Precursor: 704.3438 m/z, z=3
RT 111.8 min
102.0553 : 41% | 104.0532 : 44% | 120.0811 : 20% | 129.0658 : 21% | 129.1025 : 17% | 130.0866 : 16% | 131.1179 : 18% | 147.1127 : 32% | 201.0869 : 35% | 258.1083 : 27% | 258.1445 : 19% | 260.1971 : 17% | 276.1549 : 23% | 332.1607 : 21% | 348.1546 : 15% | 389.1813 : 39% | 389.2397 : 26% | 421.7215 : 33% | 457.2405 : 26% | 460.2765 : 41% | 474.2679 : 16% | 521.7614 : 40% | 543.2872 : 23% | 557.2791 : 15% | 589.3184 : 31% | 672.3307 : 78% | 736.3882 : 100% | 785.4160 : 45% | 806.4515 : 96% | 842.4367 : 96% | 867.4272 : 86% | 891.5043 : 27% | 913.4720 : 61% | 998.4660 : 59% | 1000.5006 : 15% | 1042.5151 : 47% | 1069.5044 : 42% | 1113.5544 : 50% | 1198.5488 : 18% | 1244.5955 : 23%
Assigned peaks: 102.0553 is imm(E), 104.0532 is imm(M), 120.0811 is imm(F), 129.0658 is internal GA, 129.1025 is y1-H2O, 130.0866 is y1-NH3, 147.1127 is y1, 201.0869 is internal AE, 258.1083 is internal GAE, 258.1445 is y2-H2O, 276.1549 is y2, 348.1546 is internal FEA, 389.2397 is y3, 421.7215 is b8²⁺, 457.2405 is b9²⁺, 460.2765 is y4, 521.7614 is b10²⁺, 543.2872 is b5, 557.2791 is b11²⁺, 589.3184 is y5, 672.3307 is b6, 736.3882 is y6, 785.4160 is b7, 842.4367 is b8, 867.4272 is y7, 913.4720 is b9, 998.4660 is y8, 1042.5151 is b10, 1069.5044 is y9, 1113.5544 is b11, 1198.5488 is y10, 1244.5955 is b12
Match: RGLTDELGAEAMMFEALEK
Assignment confidence: almost certain, 99%
Formula: C90H147N23O31S2 | Explained intensity: 83% | Bonds covered: 14 of 18 | Precursor neutral mass: 2110.010 Da

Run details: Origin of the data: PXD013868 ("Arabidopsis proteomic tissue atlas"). Origin (species): Arabidopsis thaliana. Sample details: strain: Columbia-0; genotype: wild type. Cleavage enzyme: trypsin. MS2 spectra: HCD, acquired on Q Exactive HF.